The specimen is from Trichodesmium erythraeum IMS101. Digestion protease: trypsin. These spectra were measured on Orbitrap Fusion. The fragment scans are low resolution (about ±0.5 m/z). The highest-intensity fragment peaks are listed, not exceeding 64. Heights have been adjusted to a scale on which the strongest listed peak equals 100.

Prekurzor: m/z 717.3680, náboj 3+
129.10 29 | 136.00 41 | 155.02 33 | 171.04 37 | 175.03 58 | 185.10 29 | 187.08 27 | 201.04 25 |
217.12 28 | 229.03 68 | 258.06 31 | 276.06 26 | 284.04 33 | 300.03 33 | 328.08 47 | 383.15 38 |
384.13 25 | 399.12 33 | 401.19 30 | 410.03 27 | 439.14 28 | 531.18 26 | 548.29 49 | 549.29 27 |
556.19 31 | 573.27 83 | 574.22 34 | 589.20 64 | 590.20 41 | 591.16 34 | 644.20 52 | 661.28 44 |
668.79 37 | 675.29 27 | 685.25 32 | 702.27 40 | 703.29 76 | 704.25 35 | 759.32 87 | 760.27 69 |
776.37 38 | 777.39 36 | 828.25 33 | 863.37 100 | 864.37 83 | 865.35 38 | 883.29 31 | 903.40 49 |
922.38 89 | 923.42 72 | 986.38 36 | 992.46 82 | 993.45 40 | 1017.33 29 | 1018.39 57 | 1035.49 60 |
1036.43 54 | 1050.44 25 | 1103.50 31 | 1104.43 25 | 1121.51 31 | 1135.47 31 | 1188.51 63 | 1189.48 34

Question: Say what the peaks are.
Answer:
mz,ion
863.37,y7
992.46,y8
229.03,b2
175.03,y1
1018.39,y17^2
644.20,b11^2
548.29,y4
328.08,b3
661.28,y5
993.45,y8+i
776.37,y6
300.03,a3
685.25,y11^2
883.29,b8
401.19,y3
439.14,b4-NH3
531.18,y4-NH3
201.04,a2 or y3^2

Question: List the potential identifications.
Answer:
* NNVKPNDTFQESDIFLLR - very high